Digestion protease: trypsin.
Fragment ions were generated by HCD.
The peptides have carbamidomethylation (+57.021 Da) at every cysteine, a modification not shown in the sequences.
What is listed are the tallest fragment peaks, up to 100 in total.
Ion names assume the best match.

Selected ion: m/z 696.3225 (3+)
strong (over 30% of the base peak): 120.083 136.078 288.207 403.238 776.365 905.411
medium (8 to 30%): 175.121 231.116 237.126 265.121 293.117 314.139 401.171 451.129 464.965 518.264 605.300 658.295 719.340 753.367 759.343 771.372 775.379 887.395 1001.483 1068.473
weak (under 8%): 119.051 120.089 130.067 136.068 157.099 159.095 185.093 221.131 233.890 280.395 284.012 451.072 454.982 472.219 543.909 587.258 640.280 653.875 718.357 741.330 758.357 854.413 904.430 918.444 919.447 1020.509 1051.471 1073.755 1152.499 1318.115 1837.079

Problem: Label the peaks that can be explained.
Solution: imm. F (120.083), imm. Y (136.078), a_2 (157.099), imm. W (159.095), y_1 (175.121), b_2 (185.093), int(TY-CO) (237.126), int(TY) (265.121), y_2 (288.207), int(YE) (293.117), int(PTD) (314.139), b_4 (401.171), y_3 (403.238), y_4 (518.264), b_5 (587.258), y_5 (605.300), b_6-H2O (640.280), b_6 (658.295), y_6 (719.340), b_7-H2O (753.367), y_7-H2O (758.357), y_7-NH3 (759.343), b_7 (771.372), y_7 (776.365), y_8-H2O (887.395), y_8 (905.411), b_8 (918.444), b_8 isotope (919.447), b_9-H2O (1001.483), y_9 (1068.473), y_10-NH3 (1152.499)

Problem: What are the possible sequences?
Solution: SPTDWALFTYEGNSN[+0.9840]DIR [very strong, 99%]